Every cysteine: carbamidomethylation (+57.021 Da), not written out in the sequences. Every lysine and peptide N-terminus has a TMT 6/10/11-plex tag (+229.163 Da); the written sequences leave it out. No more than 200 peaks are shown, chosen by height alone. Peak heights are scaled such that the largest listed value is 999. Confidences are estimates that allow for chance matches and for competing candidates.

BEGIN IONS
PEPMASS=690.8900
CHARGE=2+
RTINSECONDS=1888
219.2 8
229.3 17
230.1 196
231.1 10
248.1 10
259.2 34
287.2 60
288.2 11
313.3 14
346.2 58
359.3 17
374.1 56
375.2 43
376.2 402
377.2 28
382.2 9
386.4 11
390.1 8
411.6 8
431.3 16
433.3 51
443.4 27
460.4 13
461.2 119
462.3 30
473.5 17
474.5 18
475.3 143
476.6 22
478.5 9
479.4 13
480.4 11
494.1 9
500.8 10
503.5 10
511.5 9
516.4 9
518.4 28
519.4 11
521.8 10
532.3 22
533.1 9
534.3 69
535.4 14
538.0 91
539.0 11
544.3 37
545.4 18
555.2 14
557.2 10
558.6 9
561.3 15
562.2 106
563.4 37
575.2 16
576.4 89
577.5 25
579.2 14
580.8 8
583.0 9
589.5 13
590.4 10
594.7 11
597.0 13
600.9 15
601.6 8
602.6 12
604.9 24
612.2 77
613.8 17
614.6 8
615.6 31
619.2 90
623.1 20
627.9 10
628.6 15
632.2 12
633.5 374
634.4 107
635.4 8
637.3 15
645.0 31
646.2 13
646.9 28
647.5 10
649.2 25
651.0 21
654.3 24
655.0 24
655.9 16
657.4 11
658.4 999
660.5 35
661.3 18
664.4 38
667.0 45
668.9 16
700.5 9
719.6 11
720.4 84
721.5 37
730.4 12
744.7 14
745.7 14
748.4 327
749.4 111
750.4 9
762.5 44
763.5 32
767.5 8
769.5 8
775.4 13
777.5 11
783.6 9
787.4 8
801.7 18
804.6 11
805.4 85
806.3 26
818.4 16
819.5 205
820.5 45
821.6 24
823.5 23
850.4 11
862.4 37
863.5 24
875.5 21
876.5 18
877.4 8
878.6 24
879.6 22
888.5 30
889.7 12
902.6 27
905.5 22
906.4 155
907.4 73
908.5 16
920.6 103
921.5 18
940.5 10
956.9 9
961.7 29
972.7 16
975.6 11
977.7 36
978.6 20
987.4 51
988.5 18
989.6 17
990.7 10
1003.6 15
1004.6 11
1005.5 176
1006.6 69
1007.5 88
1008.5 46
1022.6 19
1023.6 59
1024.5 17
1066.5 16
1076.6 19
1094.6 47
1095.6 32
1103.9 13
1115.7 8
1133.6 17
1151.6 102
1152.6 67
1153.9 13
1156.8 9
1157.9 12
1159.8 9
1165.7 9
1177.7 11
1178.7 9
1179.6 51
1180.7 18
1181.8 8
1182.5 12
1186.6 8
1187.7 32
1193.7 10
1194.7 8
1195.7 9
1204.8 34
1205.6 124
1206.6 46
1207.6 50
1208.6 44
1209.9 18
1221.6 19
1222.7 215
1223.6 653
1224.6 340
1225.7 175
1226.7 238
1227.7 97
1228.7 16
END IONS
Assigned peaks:
- a1, 259.2
- b1, 287.2
- a2, 346.2
- y1, 376.2
- y1 M+1, 377.2
- a3, 433.3
- b3, 461.2
- b3 M+1, 462.3
- y2, 475.3
- a4, 534.3
- b4-H2O, 544.3
- b4, 562.2
- b4 M+1, 563.4
- y3, 576.4
- y3 M+1, 577.5
- b5, 619.2
- y4, 633.5
- y4 M+1, 634.4
- b6, 748.4
- b6 M+1, 749.4
- y5, 762.5
- b7, 805.4
- b7 M+1, 806.3
- y6, 819.5
- y6 M+1, 820.5
- b8-H2O, 888.5
- b8-H2O M+1, 889.7
- y7-H2O, 902.6
- b8, 906.4
- b8 M+1, 907.4
- y7, 920.6
- y7 M+1, 921.5
- b9-H2O, 987.4
- b9-H2O M+1, 988.5
- b9, 1005.5
- b9 M+1, 1006.6
- y8, 1007.5
- y8 M+1, 1008.5
- y9, 1094.6
- y9 M+1, 1095.6
Peptide candidates:
- GSSTGEGTVK: very high
Elemental formula: C52[13C]8H103N13[15N]2O21 | Theoretical neutral mass: 1379.7662 Da | Precursor mass error: -0.5 ppm | Matched intensity: 38% | Bonds covered: 9 of 9 | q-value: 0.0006 | Taxon: Pelagomonas calceolata | Measured neutral mass: 1379.765 Da | Order not shown by the fragments: none

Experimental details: Organism: Pelagomonas calceolata. Experimental condition: strain: CCMP1756; material: cells; medium: Aquil synthetic seawater; mixed conditions: iron replete, deplete and resupply at high and low light, day and night, plus pooled reference; fraction: 4. Enzyme: trypsin. Fragmentation by CID; spectra measured on LTQ Orbitrap Velos. MS2 resolution: low (0.5 m/z tolerance).